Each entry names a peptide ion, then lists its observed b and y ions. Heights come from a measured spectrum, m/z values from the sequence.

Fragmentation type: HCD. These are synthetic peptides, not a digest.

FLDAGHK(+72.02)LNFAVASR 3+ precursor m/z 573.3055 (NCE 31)
175.119 [55][y1] 216.632 [1][y4(2+)] 261.160 [46][b2] 262.151 [20][y2] 321.156 [1][b6(2+)] 325.685 [1][y6(2+)] 333.188 [56][y3] 376.187 [17][b3]
432.257 [77][y4] 447.224 [2][b4] 503.294 [59][y5] 534.777 [10][b9(2+)] 607.836 [17][y10(2+)] 636.346 [4][y11(2+)] 641.304 [10][b6] 650.362 [37][y6]
671.865 [13][y12(2+)] 693.364 [5][b12(2+)] 728.883 [1][b13(2+)] 729.378 [100][y13(2+)] 764.405 [54][y7] 772.399 [13][b14(2+)] 785.920 [28][y14(2+)] 841.420 [8][b7]
877.489 [34][y8] 954.504 [5][b8] 1068.547 [9][b9] 1077.605 [32][y9] 1215.616 [1][b10] 1271.686 [4][y11] 1286.653 [1][b11] 1457.750 [2][y13]

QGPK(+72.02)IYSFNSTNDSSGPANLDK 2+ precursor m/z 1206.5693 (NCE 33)
147.113 [41][y1] 283.140 [100][b3] 483.256 [60][b4] 714.378 [58][y7] 888.442 [98][y9] 1419.635 [73][y14] 1816.798 [60][y17]

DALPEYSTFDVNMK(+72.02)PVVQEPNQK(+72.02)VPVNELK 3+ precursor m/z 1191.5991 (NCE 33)
147.113 [4][y1] 187.071 [8][b2] 260.197 [7][y2] 503.282 [9][y4] 669.375 [12][y11(2+)] 699.404 [100][y6] 798.472 [14][y7] 998.588 [6][y8]
1337.742 [24][y11]

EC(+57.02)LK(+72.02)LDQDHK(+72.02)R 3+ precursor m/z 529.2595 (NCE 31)
175.119 [55][y1] 256.651 [6][y3(2+)] 314.164 [6][y4(2+)] 358.686 [4][b5(2+)] 375.235 [16][y2] 378.193 [15][y5(2+)] 435.707 [45][y6(2+)] 492.249 [95][y7(2+)]
512.294 [71][y3] 537.742 [1][b8(2+)] 592.307 [100][y8(2+)] 627.321 [22][y4] 648.849 [49][y9(2+)] 755.379 [20][y5] 870.406 [33][y6] 983.490 [27][y7]
1183.607 [1][y8]

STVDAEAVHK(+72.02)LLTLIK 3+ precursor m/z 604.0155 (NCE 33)
147.113 [35][y1] 187.144 [3][y3(2+)] 189.087 [57][b2] 260.197 [29][y2] 288.155 [2][b3] 373.281 [13][y3] 403.182 [3][b4] 474.329 [19][y4]
519.340 [31][y8(2+)] 568.874 [8][y9(2+)] 587.413 [11][y5] 604.392 [14][y10(2+)] 668.914 [13][y11(2+)] 700.497 [17][y6] 704.432 [50][y12(2+)] 761.946 [100][y13(2+)]
811.480 [67][y14(2+)] 862.004 [2][y15(2+)] 900.613 [28][y7] 1037.672 [47][y8] 1136.740 [16][y9] 1207.777 [11][y10] 1336.820 [3][y11] 1407.857 [1][y12]
1522.884 [1][y13]

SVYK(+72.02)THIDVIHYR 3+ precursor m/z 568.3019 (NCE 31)
175.119 [26][y1] 187.108 [41][b2] 238.124 [4][y3(2+)] 294.666 [2][y4(2+)] 338.182 [10][y2] 344.200 [3][y5(2+)] 350.171 [4][b3] 394.701 [1][b6(2+)]
451.243 [2][b7(2+)] 475.241 [23][y3] 526.785 [20][y8(2+)] 577.309 [36][y9(2+)] 588.325 [13][y4] 614.832 [1][b10(2+)] 651.335 [1][b5] 677.367 [29][y10(2+)]
683.362 [2][b11(2+)] 687.394 [18][y5] 758.899 [100][y11(2+)] 788.394 [2][b6] 802.421 [33][y6] 808.433 [4][y12(2+)] 901.478 [2][b7] 915.505 [22][y7]
1052.564 [15][y8] 1115.573 [1][b9] 1153.611 [19][y9] 1228.657 [1][b10] 1353.727 [1][y10]

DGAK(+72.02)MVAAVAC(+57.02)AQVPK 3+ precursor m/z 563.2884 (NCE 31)
147.113 [54][y1] 173.056 [3][b2] 236.150 [1][y4(2+)] 244.093 [6][b3] 244.166 [100][y2] 288.128 [4][b5(2+)] 343.234 [19][y3] 351.684 [1][y6(2+)]
373.181 [12][b7(2+)] 408.700 [3][b8(2+)] 436.737 [1][y8(2+)] 444.209 [26][b4] 458.234 [12][b9(2+)] 471.293 [9][y4] 542.330 [24][y5] 575.249 [20][b5]
674.318 [25][b6] 702.360 [7][y6] 722.886 [10][y13(2+)] 745.355 [34][b7] 816.392 [47][b8] 872.466 [7][y8] 915.460 [4][b9] 943.503 [6][y9]
986.498 [5][b10] 1014.540 [2][y10]

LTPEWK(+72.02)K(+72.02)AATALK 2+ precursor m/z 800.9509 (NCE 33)
147.113 [25][y1] 215.139 [23][b2] 260.197 [20][y2] 331.234 [18][y3] 432.282 [20][y4] 441.234 [1][b4] 487.798 [5][y8(2+)] 503.319 [21][y5]
574.356 [42][y6] 580.837 [22][y9(2+)] 585.314 [5][b9(2+)] 693.885 [100][y11(2+)] 744.409 [6][y12(2+)] 774.472 [61][y7] 827.430 [1][b6] 974.588 [47][y8]
1160.667 [62][y9] 1289.710 [21][y10] 1386.763 [37][y11]

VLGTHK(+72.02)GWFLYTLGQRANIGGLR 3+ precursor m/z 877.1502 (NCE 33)
175.119 [100][y1] 213.160 [23][b2] 270.181 [22][b3] 371.229 [25][b4] 402.246 [31][y4] 515.330 [44][y5] 521.299 [27][y10(2+)] 708.404 [34][b6]
765.425 [19][b7] 823.440 [53][b14(2+)] 856.511 [58][y8] 1001.039 [29][b17(2+)]

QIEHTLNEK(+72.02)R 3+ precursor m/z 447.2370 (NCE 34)
175.119 [49][y1] 242.150 [2][b2] 254.629 [1][b4(2+)] 309.664 [1][y4(2+)] 375.235 [63][y2] 485.259 [3][y7(2+)] 504.278 [37][y3] 508.251 [5][b4]
549.781 [1][y8(2+)] 583.296 [5][b9(2+)] 609.299 [2][b5] 618.321 [100][y4] 731.405 [37][y5] 832.452 [34][y6] 969.511 [3][y7]

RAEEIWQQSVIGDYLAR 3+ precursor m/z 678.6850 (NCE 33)
175.119 [16][y1] 228.146 [2][b2] 246.156 [4][y2] 300.161 [3][b5(2+)] 319.169 [2][y5(2+)] 357.188 [3][b3] 359.240 [4][y3] 393.201 [10][b6(2+)]
404.222 [3][y7(2+)] 457.230 [5][b7(2+)] 486.231 [30][b4] 521.259 [4][b8(2+)] 522.303 [37][y4] 564.775 [7][b9(2+)] 599.315 [90][b5] 637.330 [12][y5]
694.352 [81][y6] 785.394 [56][b6] 807.436 [100][y7] 906.504 [32][y8] 913.453 [42][b7] 930.468 [2][b16(2+)] 993.536 [51][y9] 1041.511 [6][b8]
1121.595 [19][y10] 1128.543 [10][b9] 1227.612 [14][b10] 1249.654 [2][y11]

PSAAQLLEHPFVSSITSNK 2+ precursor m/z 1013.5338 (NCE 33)
147.113 [18][y1] 185.092 [15][b2] 256.129 [34][b3] 261.156 [32][y2] 327.166 [47][b4] 348.188 [38][y3] 449.235 [45][y4] 455.225 [45][b5]
562.320 [9][y5] 568.309 [31][b6] 596.311 [6][b11(2+)] 649.352 [9][y6] 681.393 [16][b7] 736.384 [29][y7] 810.436 [25][b8] 835.452 [13][y8]
921.491 [8][y17(2+)] 947.495 [59][b9] 982.520 [24][y9] 1079.573 [100][y10] 1191.616 [7][b11] 1216.632 [37][y11] 1290.684 [14][b12] 1345.675 [22][y12]
1458.759 [19][y13] 1464.748 [5][b14] 1571.843 [11][y14] 1577.832 [7][b15]

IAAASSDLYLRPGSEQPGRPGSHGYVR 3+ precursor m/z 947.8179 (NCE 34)
175.119 [100][y1] 185.128 [42][b2] 256.166 [50][b3] 327.203 [15][b4] 655.839 [47][y12(2+)] 720.361 [15][y13(2+)] 840.914 [46][y16(2+)] 872.437 [52][y8]
985.508 [19][b19(2+)] 1334.167 [30][b26(2+)] 1531.775 [20][b15]

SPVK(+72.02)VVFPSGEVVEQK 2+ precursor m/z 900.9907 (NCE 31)
147.113 [13][y1] 185.092 [27][b2] 275.171 [12][y2] 284.160 [25][b3] 484.277 [100][b4] 503.282 [17][y4] 583.345 [70][b5] 602.351 [8][y5]
649.853 [1][b12(2+)] 682.413 [32][b6] 731.393 [11][y6] 759.414 [1][y13(2+)] 788.415 [7][y7] 829.482 [9][b7] 857.475 [2][y15(2+)] 875.447 [10][y8]
926.535 [1][b8] 972.500 [75][y9] 1013.567 [1][b9] 1119.568 [42][y10] 1199.631 [3][b11] 1218.636 [47][y11] 1298.699 [1][b12] 1317.705 [20][y12]
1517.821 [11][y13] 1616.889 [2][y14]